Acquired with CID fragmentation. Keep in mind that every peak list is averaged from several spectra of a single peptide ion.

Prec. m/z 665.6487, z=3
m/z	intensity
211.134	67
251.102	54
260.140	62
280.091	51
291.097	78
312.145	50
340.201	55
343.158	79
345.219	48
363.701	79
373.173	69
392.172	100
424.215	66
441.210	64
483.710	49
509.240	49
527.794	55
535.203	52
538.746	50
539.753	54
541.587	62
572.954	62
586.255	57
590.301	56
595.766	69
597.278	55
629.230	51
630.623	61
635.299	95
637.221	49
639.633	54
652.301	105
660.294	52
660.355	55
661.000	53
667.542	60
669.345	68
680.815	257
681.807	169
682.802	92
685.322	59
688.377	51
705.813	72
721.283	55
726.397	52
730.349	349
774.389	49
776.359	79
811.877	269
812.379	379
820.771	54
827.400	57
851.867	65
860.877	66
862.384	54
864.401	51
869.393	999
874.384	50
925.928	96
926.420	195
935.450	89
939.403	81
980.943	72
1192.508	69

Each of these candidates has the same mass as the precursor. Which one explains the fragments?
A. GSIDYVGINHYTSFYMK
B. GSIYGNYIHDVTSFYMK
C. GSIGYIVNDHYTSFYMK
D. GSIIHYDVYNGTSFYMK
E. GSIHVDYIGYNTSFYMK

Answer: A

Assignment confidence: almost certain, 99%
Annotation: {"y2-H2O": 260.14, "b4": 373.17, "int(IDY)": 392.17, "y3": 441.21, "y8++": 538.75, "y9++": 595.77, "b6": 635.30, "y10++": 652.30, "y11++": 680.82, "y12++": 730.35, "y6": 776.36, "y13++": 811.88, "y13++ iso1": 812.38, "y14-NH3++": 860.88, "y14++": 869.39, "y15++": 925.93, "y15++ iso1": 926.42, "y7": 939.40}